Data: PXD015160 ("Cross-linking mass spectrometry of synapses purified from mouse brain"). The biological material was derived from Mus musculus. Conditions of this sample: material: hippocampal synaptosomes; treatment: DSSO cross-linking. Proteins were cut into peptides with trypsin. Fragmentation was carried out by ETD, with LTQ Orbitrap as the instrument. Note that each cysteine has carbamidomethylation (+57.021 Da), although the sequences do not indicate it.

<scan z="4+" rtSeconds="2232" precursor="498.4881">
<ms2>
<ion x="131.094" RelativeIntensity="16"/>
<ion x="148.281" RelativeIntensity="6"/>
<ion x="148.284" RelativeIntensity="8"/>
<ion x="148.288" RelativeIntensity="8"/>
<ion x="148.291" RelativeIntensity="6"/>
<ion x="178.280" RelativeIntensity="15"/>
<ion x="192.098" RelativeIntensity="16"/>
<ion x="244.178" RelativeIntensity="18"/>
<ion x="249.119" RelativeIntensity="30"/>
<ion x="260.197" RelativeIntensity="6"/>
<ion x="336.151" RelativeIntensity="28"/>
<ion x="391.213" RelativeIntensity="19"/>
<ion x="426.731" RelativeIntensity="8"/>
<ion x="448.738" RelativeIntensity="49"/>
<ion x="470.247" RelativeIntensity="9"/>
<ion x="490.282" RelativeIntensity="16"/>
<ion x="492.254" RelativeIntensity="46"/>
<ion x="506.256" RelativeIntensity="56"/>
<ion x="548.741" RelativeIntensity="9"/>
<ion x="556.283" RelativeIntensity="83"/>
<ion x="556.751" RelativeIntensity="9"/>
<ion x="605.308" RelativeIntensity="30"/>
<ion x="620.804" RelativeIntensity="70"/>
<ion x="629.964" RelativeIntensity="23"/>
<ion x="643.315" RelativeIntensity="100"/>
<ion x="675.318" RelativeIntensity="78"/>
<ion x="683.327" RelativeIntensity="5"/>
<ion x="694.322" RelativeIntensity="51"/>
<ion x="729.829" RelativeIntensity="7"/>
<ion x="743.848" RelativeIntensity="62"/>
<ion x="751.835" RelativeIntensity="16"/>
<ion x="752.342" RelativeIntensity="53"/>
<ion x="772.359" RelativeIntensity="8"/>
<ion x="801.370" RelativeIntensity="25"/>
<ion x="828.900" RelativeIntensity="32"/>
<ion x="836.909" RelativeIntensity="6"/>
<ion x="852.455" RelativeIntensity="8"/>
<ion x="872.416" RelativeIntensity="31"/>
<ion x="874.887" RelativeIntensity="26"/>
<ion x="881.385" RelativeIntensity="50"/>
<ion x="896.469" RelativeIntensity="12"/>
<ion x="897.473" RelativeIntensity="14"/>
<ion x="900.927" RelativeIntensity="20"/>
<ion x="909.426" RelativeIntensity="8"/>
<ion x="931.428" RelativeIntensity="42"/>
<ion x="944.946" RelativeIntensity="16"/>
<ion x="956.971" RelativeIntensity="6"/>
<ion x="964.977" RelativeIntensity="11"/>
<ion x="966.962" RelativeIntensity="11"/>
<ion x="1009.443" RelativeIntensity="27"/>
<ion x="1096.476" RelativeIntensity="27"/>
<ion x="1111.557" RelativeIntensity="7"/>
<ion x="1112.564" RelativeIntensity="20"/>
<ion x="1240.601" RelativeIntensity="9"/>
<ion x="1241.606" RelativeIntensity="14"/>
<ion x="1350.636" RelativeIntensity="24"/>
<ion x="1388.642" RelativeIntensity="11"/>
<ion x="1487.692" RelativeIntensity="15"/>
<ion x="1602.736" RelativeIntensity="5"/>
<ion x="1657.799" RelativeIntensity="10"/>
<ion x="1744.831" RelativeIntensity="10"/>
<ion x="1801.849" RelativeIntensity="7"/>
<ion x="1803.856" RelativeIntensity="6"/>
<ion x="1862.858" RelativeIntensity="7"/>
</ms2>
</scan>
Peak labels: 260.197 [y2], 131.094 [z1], 244.178 [z2], 391.213 [z3], 490.282 [z4], 605.308 [z5], 752.342 [z6], 881.385 [z7], 1009.443 [z8], 1096.476 [z9], 548.741 [z9^2+], 675.318 [z11^2+], 743.848 [z12^2+], 772.359 [z13^2+], 828.900 [z14^2+], 872.416 [z15^2+], 900.927 [z16^2+], 629.964 [z17^3+], 192.098 [c2], 249.119 [c3], 336.151 [c4], 506.256 [c6], 643.315 [c7], 896.469 [c9], 448.738 [c9^2+], 492.254 [c10^2+], 1111.557 [c11], 556.283 [c11^2+], 1240.601 [c12], 620.804 [c12^2+], 694.322 [c13^2+], 751.835 [c14^2+], 801.370 [c15^2+], 874.887 [c16^2+], 931.428 [c17^2+], 1350.636 [z11+H], 1487.692 [z12+H], 1657.799 [z14+H], 1744.831 [z15+H], 1801.849 [z16+H]
Possible sequences:
1) SSGSLGHRPSQEM(ox)DVM(ox)LK, almost certain
Mods: oxidation on M13 and oxidation on M16
Molecular formula: C80H135N25O30S2
Calculated monoisotopic mass: 1989.9248 Da
Precursor mass error: -0.8 ppm
Matched intensity: 85%
Cleavages seen: 16 of 17
Protein: Centrosomal protein of 170 kDa (Cep170, Q6A065)
Measured neutral mass: 1989.923 Da
Residues whose order the peaks leave open: R8-P9